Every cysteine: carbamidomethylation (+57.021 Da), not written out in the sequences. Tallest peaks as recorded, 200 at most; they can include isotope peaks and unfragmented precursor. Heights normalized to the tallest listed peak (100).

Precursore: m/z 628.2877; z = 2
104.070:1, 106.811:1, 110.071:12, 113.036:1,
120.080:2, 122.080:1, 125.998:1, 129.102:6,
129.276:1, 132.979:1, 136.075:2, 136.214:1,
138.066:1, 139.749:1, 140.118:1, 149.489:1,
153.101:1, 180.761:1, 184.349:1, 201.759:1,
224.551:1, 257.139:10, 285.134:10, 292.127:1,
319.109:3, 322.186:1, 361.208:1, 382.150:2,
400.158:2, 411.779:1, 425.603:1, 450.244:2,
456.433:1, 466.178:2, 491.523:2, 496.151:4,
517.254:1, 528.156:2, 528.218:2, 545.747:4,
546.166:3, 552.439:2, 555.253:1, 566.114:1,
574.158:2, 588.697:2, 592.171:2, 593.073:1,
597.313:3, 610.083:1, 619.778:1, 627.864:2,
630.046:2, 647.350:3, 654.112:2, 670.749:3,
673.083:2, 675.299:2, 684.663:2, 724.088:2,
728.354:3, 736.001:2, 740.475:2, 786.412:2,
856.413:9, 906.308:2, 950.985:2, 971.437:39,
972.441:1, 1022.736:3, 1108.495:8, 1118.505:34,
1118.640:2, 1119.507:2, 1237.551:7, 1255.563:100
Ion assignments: 110.071 immonium H, 120.080 immonium F, 257.139 a2, 285.134 b2, 322.186 y2, 382.150 b3-H2O, 400.158 b3, 450.244 y3, 528.218 b4, 545.747 b8^2, 597.313 y4, 619.778 precursor-NH3^2, 728.354 y5, 856.413 y6, 971.437 y7, 972.441 y7 isotope, 1118.505 y8, 1119.507 y8 isotope, 1255.563 precursor
Call: HFDQMFQRF (near certain, 99%)
PTMs: none; Formula: C58H78N16O14S; Calculated monoisotopic mass: 1254.5604 Da; Share of listed intensity explained: 70%; Backbone bonds with an ion: 8 of 8; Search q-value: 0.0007; Precursor neutral mass: 1254.561 Da

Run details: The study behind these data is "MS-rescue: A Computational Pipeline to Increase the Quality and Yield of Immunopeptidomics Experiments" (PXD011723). Organism: Homo sapiens. Detergent lysis, W6/32 anti-HLA class I immunoprecipitation, acid elution, reversed-phase prefractionation pooled into two fractions (odd/even), nano-UPLC-MS/MS on Orbitrap Fusion Lumos, unspecific cleavage, label-free. Digestion enzyme: none used. Spectra from Orbitrap Fusion Lumos.